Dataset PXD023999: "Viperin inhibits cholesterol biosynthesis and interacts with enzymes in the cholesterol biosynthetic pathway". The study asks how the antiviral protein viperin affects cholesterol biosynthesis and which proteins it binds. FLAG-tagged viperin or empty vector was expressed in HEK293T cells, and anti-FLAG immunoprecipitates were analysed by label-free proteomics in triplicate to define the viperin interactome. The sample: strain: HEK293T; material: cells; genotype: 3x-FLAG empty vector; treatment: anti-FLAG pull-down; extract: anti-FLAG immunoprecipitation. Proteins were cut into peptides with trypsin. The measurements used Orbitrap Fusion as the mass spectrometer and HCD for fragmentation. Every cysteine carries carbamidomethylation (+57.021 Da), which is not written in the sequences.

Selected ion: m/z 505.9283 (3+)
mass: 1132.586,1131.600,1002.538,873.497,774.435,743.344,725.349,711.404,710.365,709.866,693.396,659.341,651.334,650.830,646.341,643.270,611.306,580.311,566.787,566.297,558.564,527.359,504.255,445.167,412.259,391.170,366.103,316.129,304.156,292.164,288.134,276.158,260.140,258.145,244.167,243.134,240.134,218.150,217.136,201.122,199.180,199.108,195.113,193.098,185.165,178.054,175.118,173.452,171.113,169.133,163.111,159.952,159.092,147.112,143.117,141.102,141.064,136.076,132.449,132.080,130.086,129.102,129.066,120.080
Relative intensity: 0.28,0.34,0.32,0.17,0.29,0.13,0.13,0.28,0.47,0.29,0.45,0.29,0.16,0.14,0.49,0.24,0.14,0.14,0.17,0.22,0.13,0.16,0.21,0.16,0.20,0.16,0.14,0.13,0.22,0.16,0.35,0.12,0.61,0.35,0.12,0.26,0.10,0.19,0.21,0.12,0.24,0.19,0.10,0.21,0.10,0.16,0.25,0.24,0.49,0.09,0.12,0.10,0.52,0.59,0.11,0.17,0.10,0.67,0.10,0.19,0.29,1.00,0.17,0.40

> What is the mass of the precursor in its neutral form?
The expression (m/z − 1.00728) × 3 evaluates to 1514.763 Da.

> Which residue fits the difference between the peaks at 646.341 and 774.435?
Gap of 128.094 observed, consistent with residue mass 128.095 for lysine (K).

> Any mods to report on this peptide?
No, none to report.

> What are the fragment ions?
mz,ion
147.112,y1 +K
276.158,y2 +E
646.341,y5 +EQL
774.435,y6 +K
873.497,y7 +V
1002.538,y8 +E
1131.600,y9 +E
566.297,y9 2+
659.341,y10 2+ +W
709.866,y11 2+ +T
199.108,b2 +PT
643.270,b5 +WEE
129.102,y1-H2O
130.086,y1-NH3
258.145,y2-H2O
650.830,y10-NH3 2+
171.113,a2
159.092,imm(W)
651.334,y10-NH3 2+ isotope
710.365,y11 2+ isotope

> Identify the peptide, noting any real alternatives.
PTWEEVKEQLEK, almost certain

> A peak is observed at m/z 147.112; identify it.
Identity of m/z 147.112: y1 - the last residue (K), charge 1+.

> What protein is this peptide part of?
Protein FAM133B (FAM133B, Q5BKY9), residues 39 to 50.

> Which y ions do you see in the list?
y1, y2, y5, y6, y7, y8, y9, y10 and y11.